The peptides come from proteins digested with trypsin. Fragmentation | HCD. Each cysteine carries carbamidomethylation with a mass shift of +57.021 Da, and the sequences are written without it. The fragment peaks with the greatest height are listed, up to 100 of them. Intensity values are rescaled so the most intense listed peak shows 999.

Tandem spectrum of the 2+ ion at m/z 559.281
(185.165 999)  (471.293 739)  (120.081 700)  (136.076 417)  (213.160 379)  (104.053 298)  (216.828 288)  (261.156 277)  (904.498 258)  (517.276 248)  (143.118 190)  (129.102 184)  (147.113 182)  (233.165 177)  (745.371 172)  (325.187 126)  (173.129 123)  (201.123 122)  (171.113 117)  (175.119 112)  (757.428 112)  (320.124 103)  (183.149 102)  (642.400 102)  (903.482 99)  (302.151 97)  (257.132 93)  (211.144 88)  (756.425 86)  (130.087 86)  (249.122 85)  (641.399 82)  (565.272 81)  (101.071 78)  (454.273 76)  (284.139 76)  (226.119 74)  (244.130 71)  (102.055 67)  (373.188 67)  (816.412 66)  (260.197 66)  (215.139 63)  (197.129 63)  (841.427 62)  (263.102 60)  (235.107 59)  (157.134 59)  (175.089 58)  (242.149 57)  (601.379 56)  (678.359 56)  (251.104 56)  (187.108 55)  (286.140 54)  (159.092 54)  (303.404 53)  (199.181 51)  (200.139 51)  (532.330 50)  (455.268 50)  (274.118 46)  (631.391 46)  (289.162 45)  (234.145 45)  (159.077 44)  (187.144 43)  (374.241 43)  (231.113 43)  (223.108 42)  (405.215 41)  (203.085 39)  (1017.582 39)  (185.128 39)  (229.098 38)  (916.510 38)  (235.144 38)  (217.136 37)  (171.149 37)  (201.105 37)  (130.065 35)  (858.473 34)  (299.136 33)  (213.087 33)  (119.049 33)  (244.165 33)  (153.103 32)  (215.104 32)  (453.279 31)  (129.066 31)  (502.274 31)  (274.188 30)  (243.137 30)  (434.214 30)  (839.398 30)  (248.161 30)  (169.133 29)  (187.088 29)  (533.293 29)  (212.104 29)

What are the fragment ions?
{"y1+": 147.113, "y2+": 234.145, "y4+": 517.276, "y6+": 745.371, "y7+": 816.412, "b2+": 171.113, "b3+": 302.151, "b4+": 373.188, "y1-H2O+": 129.102, "y1-NH3+": 130.087, "b2-H2O+": 153.103, "b3-H2O+": 284.139, "a2+": 143.118, "imm. M": 104.053, "imm. W": 159.092}

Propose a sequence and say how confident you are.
{"GLMAPMPWSK": "99%"}

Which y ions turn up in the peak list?
y1, y2, y4, y6 and y7.

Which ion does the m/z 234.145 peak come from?
That peak, m/z 234.145, is y2+: the last 2 residues (SK), charge 1+.

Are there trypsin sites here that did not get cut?
Count: 0.